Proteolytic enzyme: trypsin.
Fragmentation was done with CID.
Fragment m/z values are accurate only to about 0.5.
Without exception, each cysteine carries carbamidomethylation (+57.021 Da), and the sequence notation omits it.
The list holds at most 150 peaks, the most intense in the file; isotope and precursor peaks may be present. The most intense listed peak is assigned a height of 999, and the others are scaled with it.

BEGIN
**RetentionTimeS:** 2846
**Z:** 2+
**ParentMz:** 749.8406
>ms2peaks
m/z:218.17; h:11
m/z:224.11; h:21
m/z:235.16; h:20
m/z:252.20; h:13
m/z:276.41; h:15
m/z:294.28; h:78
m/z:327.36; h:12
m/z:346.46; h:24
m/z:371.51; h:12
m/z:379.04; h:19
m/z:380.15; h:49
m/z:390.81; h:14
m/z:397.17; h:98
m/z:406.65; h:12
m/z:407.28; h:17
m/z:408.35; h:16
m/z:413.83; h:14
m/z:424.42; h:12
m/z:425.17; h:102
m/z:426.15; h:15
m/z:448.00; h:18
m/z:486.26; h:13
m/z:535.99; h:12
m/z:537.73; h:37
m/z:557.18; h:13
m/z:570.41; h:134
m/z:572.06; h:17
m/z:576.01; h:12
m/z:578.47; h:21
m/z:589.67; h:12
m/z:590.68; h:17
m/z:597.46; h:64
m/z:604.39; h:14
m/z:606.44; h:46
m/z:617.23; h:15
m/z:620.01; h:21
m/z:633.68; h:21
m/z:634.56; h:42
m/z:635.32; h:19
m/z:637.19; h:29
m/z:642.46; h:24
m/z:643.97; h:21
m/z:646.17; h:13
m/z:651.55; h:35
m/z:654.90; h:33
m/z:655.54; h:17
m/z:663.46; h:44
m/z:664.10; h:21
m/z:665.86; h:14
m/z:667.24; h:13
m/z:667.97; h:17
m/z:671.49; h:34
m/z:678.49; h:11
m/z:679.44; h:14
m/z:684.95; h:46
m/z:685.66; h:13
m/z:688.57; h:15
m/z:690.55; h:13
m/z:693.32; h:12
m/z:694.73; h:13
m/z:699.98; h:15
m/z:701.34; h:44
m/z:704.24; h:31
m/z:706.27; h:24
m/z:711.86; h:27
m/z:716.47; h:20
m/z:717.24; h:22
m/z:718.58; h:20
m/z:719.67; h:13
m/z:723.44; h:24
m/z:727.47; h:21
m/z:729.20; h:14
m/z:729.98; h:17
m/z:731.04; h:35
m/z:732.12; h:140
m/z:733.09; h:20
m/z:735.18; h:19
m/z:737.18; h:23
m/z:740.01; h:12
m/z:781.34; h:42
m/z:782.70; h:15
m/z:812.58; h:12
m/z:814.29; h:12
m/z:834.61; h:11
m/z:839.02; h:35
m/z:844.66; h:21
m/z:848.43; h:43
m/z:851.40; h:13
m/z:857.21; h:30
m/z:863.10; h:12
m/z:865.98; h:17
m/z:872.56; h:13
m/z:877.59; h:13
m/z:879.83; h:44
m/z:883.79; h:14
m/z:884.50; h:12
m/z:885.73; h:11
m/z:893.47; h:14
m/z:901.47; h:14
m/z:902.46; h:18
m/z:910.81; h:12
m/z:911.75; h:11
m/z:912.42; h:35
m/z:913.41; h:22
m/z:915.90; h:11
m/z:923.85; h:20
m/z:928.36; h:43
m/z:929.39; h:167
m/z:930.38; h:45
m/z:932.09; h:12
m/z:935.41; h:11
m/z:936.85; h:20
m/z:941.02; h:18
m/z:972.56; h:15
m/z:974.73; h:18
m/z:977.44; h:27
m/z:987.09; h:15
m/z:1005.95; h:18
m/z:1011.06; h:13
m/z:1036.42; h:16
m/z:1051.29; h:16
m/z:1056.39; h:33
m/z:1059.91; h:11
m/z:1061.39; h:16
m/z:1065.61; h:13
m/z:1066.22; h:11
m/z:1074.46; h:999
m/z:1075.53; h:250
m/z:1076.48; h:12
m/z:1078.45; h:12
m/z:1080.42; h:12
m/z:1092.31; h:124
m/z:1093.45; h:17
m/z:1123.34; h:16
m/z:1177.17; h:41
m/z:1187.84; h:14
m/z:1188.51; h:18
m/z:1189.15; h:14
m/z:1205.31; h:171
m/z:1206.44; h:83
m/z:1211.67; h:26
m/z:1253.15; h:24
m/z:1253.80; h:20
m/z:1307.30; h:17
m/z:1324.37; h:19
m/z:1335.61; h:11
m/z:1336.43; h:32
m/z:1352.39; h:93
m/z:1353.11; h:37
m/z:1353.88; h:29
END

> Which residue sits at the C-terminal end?
K (lysine).

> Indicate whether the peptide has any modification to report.
Yes, the peptide has acetylation on the N-terminus.

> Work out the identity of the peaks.
y2 +FK (294.28), y4 +YL (570.41), y6 +YD (848.43), y7 +E (977.44), y8 +P (1074.46), y9 +H (1211.67), y9²⁺ (606.44), y10²⁺ +N (663.46), b3 +[Acetyl]-MNH (425.17), b7 (929.39), b8 +Y (1092.31), b9 +L (1205.31), b10 +F (1352.39), y8-H2O (1056.39), b7-NH3 (912.42), a3 (397.17), b3 isotope (426.15), b7-NH3 isotope (913.41), b7 isotope (930.38), y8 isotope (1075.53), b8 isotope (1093.45), b9 isotope (1206.44)

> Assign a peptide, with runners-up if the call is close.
{"[Acetyl]-MNHPEYDYLFK": 0.99}

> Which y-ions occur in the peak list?
y2, y4, y6, y7, y8, y9 and y10.